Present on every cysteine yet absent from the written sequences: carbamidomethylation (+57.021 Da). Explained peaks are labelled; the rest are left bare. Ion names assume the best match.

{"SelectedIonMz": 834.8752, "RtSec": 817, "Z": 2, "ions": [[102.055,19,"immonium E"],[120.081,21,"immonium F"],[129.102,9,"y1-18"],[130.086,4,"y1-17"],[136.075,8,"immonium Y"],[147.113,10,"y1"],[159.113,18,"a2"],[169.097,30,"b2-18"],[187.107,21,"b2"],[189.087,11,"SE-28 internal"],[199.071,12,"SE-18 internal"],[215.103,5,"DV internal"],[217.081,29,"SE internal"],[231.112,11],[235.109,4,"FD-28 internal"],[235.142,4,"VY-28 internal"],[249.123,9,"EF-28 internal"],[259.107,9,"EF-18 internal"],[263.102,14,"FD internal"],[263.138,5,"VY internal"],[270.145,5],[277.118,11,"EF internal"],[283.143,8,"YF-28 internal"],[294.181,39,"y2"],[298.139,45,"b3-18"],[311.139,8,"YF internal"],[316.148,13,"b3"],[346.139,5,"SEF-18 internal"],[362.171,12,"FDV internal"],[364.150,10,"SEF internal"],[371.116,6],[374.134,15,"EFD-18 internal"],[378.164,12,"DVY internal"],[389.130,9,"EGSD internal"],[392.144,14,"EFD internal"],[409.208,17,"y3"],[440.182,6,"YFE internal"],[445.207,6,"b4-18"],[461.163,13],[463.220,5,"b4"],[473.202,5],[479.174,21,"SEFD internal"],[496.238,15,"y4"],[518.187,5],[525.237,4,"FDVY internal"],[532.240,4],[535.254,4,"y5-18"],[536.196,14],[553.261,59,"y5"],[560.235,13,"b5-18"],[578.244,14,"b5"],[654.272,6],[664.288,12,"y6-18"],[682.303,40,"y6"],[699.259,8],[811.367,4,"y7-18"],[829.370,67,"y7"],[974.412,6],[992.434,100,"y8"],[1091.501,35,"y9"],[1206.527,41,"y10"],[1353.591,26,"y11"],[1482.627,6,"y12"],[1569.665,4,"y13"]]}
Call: VSEFDVYFEGSDFK
Confidence: 0.99
Calculated mass: 1667.7355 Da | Error: +0.2 ppm | Stretches of unproven order: none

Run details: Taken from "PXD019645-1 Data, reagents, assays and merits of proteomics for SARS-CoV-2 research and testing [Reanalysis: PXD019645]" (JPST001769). Proteolysis: trypsin. Measured on Orbitrap Fusion Lumos.